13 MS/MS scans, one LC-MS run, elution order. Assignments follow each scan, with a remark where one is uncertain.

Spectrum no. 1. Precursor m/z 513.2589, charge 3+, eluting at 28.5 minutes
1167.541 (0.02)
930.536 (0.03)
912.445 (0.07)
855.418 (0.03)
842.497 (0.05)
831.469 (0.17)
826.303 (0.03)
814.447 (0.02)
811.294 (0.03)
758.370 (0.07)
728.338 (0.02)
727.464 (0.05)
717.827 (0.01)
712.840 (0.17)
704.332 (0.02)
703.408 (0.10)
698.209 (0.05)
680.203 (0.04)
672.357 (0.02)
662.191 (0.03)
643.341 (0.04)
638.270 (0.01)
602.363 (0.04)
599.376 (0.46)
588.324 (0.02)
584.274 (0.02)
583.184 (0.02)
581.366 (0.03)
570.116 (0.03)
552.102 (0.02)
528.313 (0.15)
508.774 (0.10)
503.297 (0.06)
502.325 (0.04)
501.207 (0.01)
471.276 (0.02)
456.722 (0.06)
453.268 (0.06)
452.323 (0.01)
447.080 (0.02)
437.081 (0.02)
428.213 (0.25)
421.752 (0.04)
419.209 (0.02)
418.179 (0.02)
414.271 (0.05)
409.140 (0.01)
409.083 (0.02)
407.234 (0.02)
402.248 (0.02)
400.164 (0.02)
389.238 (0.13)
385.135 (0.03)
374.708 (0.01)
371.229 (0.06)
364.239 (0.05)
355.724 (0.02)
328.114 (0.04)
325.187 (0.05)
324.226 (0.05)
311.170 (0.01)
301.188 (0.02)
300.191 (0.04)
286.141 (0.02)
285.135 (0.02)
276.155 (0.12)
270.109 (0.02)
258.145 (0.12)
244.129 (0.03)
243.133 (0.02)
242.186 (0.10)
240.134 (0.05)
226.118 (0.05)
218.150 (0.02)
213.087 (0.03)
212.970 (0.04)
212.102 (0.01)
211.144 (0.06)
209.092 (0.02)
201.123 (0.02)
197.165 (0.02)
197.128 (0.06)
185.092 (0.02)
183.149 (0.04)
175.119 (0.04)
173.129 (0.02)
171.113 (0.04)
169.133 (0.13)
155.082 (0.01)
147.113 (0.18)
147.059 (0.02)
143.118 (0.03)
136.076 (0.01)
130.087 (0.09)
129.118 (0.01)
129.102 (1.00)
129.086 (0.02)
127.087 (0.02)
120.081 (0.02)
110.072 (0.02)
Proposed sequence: LKEC(+47.98)C(+71.04)DKPLLEK (confidence 90%)
Precursor error: +1.4 ppm
Protein's organism: Bos taurus
Order taken from the database: none
Explained peaks: 129.102 y(1)-H2O | 130.087 y(1)-NH3 | 147.113 y(1) | 242.186 b(2) | 258.145 y(2)-H2O | 276.155 y(2) | 300.191 y(5)++ | 324.226 int PLL | 355.724 y(6)-NH3++ | 364.239 y(6)++ | 371.229 b(3) | 389.238 y(3) | 409.140 int KEC(+47.98) | 421.752 y(7)++ | 452.323 int KPLL | 453.268 int PLLE | 502.325 y(4) | 508.774 y(8)++ | 570.116 int EC(+47.98)C(+71.04)D | 581.366 y(5)-H2O | 583.184 int KEC(+47.98)C(+71.04) | 584.274 y(9)++ | 599.376 y(5) | 704.332 y(11)-NH3++ | 712.840 y(11)++ | 727.464 y(6) | 811.294 b(6) | 842.497 y(7) | 1167.541 y(9)

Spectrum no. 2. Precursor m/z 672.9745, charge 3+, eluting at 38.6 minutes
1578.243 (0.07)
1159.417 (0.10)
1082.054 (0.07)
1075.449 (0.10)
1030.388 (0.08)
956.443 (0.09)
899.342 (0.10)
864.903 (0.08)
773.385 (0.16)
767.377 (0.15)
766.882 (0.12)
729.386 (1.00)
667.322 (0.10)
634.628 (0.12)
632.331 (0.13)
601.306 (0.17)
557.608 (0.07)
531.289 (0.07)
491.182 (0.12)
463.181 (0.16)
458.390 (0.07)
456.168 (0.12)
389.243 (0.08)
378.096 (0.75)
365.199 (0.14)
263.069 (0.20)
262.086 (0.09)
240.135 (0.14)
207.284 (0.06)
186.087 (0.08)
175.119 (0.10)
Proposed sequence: DC(+71.04)GHWTQMEKPTELNR via the M+1 peak (confidence 99%)
Protein's organism: Bos taurus
Order taken from the database: D1-H4, W5-Q7, E13-N15
Explained peaks: 175.119 y(1) | 262.086 a(2) | 365.199 y(6)++ | 531.289 y(4) | 632.331 y(5) | 729.386 y(6) | 766.882 y(12)++ | 899.342 b(7) | 1030.388 b(8) | 1159.417 b(9)

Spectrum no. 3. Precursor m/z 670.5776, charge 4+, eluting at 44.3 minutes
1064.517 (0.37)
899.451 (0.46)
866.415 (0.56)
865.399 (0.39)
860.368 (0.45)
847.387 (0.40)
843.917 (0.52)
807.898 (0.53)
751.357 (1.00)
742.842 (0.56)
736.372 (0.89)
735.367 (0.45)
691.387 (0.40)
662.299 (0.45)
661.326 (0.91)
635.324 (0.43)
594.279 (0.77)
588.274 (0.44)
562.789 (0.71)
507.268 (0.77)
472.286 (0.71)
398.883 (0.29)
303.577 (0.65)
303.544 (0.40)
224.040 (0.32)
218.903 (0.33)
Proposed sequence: RLQEDKEQM(+15.99)AQQLAQETQGFQR via the M+1 peak (confidence 85%) / something unlisted (confidence 15%)
Protein's organism: Bos taurus
Order taken from the database: R1-E7, Q8-Q12, A14-E16, G19-R22
Explained peaks: 507.268 y(4) | 635.324 y(5) | 736.372 y(6) | 742.842 b(12)-NH3++ | 751.357 b(12)++ | 807.898 b(13)++ | 899.451 b(7) | 1064.517 y(9)

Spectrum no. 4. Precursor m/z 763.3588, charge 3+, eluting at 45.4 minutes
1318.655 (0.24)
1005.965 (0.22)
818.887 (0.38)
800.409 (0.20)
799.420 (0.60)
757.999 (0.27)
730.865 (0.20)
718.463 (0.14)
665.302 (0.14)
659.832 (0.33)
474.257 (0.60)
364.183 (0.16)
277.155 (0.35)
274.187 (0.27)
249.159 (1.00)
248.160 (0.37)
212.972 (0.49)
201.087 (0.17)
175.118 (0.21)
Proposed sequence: YLSASEC(+71.04)GSPIDGHPEVPETK via the M+1 peak (confidence 90%)
Protein's organism: Bos taurus
Order taken from the database: Y1-L2, A4-E6, C7-S9, P10-H14, P15-V17, P18-E19, T20-K21
Explained peaks: 248.160 y(2) | 249.159 a(2) | 277.155 b(2) | 364.183 b(3) | 474.257 y(4) | 659.832 y(12)++ | 799.420 y(7) | 818.887 y(15)++ | 1005.965 y(19)++ | 1318.655 y(12)

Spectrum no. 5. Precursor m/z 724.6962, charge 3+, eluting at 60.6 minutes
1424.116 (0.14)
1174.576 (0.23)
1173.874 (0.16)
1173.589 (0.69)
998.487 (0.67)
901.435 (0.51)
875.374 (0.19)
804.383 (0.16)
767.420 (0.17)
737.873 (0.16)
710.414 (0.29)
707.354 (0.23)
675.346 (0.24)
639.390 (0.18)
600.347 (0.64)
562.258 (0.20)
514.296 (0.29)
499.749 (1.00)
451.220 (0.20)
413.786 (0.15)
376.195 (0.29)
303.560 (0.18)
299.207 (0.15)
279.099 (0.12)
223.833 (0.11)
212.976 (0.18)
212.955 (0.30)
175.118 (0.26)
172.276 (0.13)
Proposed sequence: KGIPELEQYDPPELADGSGR via the M+1 peak (confidence 90%)
Protein's organism: Bos taurus
Order taken from the database: K1-I3, P4-E7, Q8-D10, A15-D16, G17-G19
Explained peaks: 175.118 y(1) | 279.099 int YD | 299.207 b(3) | 376.195 y(4) | 451.220 y(9)++ | 499.749 y(10)++ | 562.258 y(6) | 675.346 y(7) | 767.420 b(7) | 804.383 y(8) | 901.435 y(9) | 998.487 y(10) | 1173.589 b(10)

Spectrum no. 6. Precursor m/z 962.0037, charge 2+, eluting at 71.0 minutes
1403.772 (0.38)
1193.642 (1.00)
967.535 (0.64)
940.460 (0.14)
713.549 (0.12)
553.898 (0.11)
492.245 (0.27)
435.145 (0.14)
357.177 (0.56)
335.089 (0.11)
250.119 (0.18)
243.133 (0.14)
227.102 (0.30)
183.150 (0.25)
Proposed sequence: LENYPIPEPGPN(+0.98)EVLLK (confidence 80%) / something unlisted (confidence 20%)
Explained peaks: 227.102 int PE | 243.133 b(2) | 357.177 b(3) | 967.535 y(9) | 1193.642 y(11) | 1403.772 y(13)

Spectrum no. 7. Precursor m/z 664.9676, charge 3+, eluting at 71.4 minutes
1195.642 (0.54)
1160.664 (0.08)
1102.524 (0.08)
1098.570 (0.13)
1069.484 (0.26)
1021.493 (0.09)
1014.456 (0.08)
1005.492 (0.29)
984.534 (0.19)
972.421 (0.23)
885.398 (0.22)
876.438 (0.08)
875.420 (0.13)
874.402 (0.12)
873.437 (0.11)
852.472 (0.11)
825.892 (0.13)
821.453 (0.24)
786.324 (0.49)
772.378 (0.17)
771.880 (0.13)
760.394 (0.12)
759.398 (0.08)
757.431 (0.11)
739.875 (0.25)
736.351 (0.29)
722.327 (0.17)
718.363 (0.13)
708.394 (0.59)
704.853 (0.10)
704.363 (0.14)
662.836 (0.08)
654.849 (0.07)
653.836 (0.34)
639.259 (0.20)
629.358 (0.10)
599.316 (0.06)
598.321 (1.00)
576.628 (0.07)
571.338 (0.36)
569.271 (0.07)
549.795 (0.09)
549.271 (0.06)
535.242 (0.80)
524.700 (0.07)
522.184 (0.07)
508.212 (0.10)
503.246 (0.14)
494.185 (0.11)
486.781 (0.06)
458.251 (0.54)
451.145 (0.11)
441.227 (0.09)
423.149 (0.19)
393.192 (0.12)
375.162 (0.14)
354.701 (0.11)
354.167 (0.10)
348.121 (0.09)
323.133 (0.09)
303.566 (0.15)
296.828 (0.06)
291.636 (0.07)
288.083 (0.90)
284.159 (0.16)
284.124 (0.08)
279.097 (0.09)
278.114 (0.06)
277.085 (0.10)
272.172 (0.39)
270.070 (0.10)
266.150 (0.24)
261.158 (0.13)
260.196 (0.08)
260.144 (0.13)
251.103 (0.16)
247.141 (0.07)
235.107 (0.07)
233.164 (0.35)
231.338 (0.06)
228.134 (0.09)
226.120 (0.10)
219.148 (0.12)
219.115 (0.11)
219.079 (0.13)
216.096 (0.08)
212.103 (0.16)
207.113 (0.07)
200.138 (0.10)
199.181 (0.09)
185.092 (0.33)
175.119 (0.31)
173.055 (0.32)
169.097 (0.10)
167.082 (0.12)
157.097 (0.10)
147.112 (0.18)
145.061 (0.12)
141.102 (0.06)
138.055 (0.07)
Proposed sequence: N(+0.98)GDYAM(+15.99)EPNYLHIWPR (confidence 98%)
Precursor error: -1.3 ppm
Protein's organism: Bos taurus
Order taken from the database: N1-G2, Y10-L11
Explained peaks: 145.061 a(2) | 173.055 b(2) | 175.119 y(1) | 270.070 b(3)-H2O | 272.172 y(2) | 288.083 b(3) | 348.121 int AM(+15.99)E | 354.701 y(5)++ | 423.149 a(4) | 441.227 y(3)-NH3 | 451.145 b(4) | 458.251 y(3) | 494.185 a(5) | 522.184 b(5) | 549.795 y(8)++ | 571.338 y(4) | 598.321 y(9)++ | 653.836 y(10)-H2O++ | 662.836 y(10)++ | 708.394 y(5) | 739.875 y(12)-CH4SO++ | 771.880 y(12)++ | 772.378 y(12)++ isotope | 984.534 y(7) | 1195.642 y(9)

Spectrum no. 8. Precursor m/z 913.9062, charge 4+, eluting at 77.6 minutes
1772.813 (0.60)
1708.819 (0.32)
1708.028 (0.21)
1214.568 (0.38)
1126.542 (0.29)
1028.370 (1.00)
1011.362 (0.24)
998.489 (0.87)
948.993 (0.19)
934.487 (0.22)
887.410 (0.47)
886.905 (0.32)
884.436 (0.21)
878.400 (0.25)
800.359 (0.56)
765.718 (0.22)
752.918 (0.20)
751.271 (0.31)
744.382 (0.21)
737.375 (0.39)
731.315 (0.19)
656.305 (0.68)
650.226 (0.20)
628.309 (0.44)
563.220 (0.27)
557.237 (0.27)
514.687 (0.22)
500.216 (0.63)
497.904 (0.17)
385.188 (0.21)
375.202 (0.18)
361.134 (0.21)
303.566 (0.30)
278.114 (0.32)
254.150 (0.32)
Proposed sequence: C(+71.04)WSSDTYNPVPGVMDGVPSANNYQGGFGTTLM(+15.99)AK via the M+1 peak (confidence 70%) / C(+71.04)WSSDTYNPVPGVMDGVPSAN(+0.98)NYQGGFGTTLM(+15.99)AK (confidence 10%) / C(+71.04)WSSDTYNPVPGVMDGVPSANN(+0.98)YQGGFGTTLM(+15.99)AK (confidence 10%)
A deamidated peptide is hard to tell from a heavier isotope of the unmodified one.
Protein's organism: Bos taurus
Explained peaks for the first candidate: 254.150 int VPG | 278.114 int YN | 361.134 b(2) | 385.188 int PGVM | 500.216 int PGVMD | 557.237 int PGVMDG | 650.226 b(5) | 737.375 y(7) | 751.271 b(6) | 878.400 y(17)-NH3++ | 884.436 y(8) | 886.905 y(17)++ | 887.410 y(17)++ isotope | 934.487 y(10)-CH4SO | 998.489 y(10) | 1011.362 b(8)-NH3 | 1028.370 b(8) | 1126.542 y(11) | 1214.568 y(24)++ | 1708.819 y(17)-CH4SO | 1772.813 y(17)

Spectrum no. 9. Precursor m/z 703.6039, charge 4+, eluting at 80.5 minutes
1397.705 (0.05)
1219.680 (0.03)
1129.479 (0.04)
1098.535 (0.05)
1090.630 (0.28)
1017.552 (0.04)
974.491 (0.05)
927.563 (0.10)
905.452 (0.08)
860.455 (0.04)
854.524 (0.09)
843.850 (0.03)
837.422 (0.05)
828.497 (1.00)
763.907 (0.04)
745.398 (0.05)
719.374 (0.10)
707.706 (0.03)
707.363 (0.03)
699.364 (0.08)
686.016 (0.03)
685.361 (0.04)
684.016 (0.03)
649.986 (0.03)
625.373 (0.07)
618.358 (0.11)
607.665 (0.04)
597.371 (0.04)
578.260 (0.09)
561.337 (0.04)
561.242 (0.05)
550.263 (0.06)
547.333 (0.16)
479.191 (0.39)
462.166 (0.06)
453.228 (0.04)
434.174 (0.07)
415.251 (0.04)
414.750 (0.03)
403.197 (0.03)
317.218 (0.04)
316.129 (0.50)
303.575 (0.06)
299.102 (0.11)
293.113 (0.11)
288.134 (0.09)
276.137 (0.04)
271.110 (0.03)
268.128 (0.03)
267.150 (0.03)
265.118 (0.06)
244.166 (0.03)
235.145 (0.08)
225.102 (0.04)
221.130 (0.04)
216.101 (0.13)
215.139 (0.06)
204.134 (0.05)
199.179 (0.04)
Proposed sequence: EGVYELATFQM(+15.99)KPGGPALWGDPFKR via the M+1 peak (confidence 85%) / something unlisted (confidence 15%)
Protein's organism: Bos taurus
Order taken from the database: E1-L6, A7-T8, F9-K12, P13-L18, G20-D21, P22-R25
Explained peaks: 268.128 b(3)-H2O | 453.228 y(7)++ | 547.333 y(4) | 649.986 y(17)+++ | 699.364 y(13)++ | 707.363 y(19)+++ | 719.374 y(6) | 905.452 y(7) | 974.491 y(17)++ | 1397.705 y(13)

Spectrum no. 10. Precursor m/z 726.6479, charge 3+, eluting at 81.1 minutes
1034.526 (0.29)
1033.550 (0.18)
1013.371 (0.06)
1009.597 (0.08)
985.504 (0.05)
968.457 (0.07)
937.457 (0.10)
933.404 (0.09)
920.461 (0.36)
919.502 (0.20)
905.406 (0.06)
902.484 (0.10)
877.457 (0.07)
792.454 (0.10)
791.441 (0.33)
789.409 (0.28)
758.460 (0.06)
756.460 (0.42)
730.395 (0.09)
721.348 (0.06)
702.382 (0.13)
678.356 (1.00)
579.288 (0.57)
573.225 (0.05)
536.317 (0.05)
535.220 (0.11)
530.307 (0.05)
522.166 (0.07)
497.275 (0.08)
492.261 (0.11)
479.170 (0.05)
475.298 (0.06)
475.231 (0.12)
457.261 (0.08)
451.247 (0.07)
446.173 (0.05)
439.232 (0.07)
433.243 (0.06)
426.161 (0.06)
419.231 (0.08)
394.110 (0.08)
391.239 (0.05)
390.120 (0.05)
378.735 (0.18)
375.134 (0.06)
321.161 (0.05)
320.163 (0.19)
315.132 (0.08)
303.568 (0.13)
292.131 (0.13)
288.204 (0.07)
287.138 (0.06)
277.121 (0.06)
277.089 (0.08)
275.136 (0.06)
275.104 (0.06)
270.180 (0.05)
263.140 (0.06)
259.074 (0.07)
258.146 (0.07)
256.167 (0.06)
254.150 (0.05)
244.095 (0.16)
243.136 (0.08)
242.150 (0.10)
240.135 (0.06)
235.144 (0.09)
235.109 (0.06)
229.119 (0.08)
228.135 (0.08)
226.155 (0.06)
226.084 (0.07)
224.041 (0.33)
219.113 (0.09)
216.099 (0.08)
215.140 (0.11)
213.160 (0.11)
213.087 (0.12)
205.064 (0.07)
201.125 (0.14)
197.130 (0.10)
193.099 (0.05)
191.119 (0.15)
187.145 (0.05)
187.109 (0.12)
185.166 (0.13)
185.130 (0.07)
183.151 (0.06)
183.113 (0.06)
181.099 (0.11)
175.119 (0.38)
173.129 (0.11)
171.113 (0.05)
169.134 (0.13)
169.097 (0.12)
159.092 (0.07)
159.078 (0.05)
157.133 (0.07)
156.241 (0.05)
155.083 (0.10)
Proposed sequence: YQNEAMEM(+15.99)MDQIVSW(+31.99)VR (confidence 50%) / YQNEAM(+15.99)EMMDQIVSW(+31.99)VR (confidence 30%) / YQNEAMEMM(+15.99)DQIVSW(+31.99)VR (confidence 10%)
Localization is not certain.
Protein's organism: Bos taurus
Explained peaks for the first candidate: 159.092 imm W | 175.119 y(1) | 275.104 b(2)-NH3 | 292.131 b(2) | 315.132 int NEA | 375.134 int MDQ | 394.110 int M(+15.99)MD | 446.173 int NEAM | 451.247 y(7)-H2O++ | 475.231 y(3)-NH3 | 492.261 y(3) | 522.166 int M(+15.99)MDQ | 535.220 b(4) | 579.288 y(4) | 678.356 y(5) | 791.441 y(6) | 902.484 y(7)-NH3 | 919.502 y(7) | 1013.371 b(8) | 1034.526 y(8)

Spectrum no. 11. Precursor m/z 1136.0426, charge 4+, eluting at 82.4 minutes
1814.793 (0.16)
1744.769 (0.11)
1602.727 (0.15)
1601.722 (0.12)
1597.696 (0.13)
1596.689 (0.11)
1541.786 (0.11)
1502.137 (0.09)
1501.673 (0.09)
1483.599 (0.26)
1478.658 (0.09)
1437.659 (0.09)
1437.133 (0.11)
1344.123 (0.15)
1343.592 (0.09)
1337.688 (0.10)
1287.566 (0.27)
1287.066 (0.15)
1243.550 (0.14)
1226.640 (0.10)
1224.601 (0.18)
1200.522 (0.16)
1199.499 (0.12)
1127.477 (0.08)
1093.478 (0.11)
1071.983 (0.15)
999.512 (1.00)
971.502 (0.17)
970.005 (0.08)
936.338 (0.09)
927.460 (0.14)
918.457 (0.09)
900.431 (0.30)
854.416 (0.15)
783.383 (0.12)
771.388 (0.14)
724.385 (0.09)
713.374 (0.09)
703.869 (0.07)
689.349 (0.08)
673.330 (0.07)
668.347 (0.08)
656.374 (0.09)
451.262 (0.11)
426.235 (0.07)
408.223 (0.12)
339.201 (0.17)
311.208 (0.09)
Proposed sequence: RELGSIDEVPQISLEDALSSQEVEVAFIC(+71.04)SESSSHEDYIR via the M+3 peak (confidence 75%) / RELGSIDEVPQISLEDALSSQ(+0.98)EVEVAFIC(+71.04)SESSSHEDYIR via the M+2 peak (confidence 10%)
A deamidated peptide is hard to tell from a heavier isotope of the unmodified one.
Protein's organism: Bos taurus
Explained peaks for the first candidate: 339.201 int PQI | 426.235 int PQIS | 451.262 y(3) | 656.374 b(6) | 703.869 b(13)-H2O++ | 771.388 b(7) | 900.431 b(8) | 918.457 b(17)-NH3++ | 971.502 a(9) | 999.512 b(9) | 1093.478 y(9) | 1127.477 y(19)-NH3++ | 1224.601 b(11) | 1243.550 y(21)++ | 1287.066 y(22)++ | 1287.566 y(22)++ isotope | 1337.688 b(12) | 1343.592 y(23)++ | 1483.599 y(12) | 1596.689 y(13) | 1597.696 y(13) isotope | 1814.793 y(15)

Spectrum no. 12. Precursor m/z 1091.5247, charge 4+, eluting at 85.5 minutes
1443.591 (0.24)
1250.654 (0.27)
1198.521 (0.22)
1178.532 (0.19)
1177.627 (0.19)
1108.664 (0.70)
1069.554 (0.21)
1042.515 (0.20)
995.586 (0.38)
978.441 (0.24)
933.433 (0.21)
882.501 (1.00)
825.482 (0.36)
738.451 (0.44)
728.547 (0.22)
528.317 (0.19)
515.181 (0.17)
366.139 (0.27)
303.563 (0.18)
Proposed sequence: NSMTFSGPVEDMFGYTVQQYENEEGKWVLIGSPLVGQPK via the M+1 peak (confidence 50%) / NSMTFSGPVEDMFGYTVQQYEN(+0.98)EEGKWVLIGSPLVGQPK (confidence 5%) / something unlisted (confidence 45%)
A deamidated peptide is hard to tell from a heavier isotope of the unmodified one.
Explained peaks for the first candidate: 528.317 y(5) | 738.451 y(7) | 825.482 y(8) | 882.501 y(9) | 995.586 y(10) | 1108.664 y(11) | 1443.591 b(13)

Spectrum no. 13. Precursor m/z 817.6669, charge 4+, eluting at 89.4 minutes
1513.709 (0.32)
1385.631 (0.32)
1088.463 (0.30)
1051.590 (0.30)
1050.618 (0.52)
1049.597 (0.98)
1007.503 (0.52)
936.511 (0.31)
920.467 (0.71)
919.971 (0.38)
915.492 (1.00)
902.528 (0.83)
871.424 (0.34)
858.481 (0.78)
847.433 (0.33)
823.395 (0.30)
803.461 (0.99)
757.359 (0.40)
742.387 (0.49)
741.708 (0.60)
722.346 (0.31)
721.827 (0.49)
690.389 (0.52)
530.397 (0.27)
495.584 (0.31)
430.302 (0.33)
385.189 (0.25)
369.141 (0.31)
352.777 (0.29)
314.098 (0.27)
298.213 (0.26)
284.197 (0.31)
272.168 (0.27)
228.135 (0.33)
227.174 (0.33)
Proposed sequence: ILALDMEHYNNAGAFLDESLFVIEMGLLK via the M+1 peak (confidence 90%)
Order taken from the database: L4-A12, F15-L20, E24-M25, G26-K29
Explained peaks: 227.174 b(2) | 284.197 int GLL | 298.213 b(3) | 430.302 y(4) | 690.389 y(6) | 721.827 b(13)++ | 757.359 b(14)++ | 803.461 y(7) | 902.528 y(8) | 1049.597 y(9) | 1385.631 b(12) | 1513.709 b(14)

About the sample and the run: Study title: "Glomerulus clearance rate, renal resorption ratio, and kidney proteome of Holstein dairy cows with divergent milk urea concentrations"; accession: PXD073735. Sample origin: Bos taurus. The study asks why Holstein dairy cows with high milk urea concentrations have lower renal clearance of urea, uric acid and creatinine. It compares renal clearance and the kidney cortex and medulla proteome of 9 high-milk-urea cows with 9 low-milk-urea cows kept on the same diet. Conditions of this sample: strain: German Holstein; material: kidney cortex and medulla; medium: total mixed ration, 15% crude protein. Proteolysis was carried out with trypsin. Instrument | Q Exactive HF.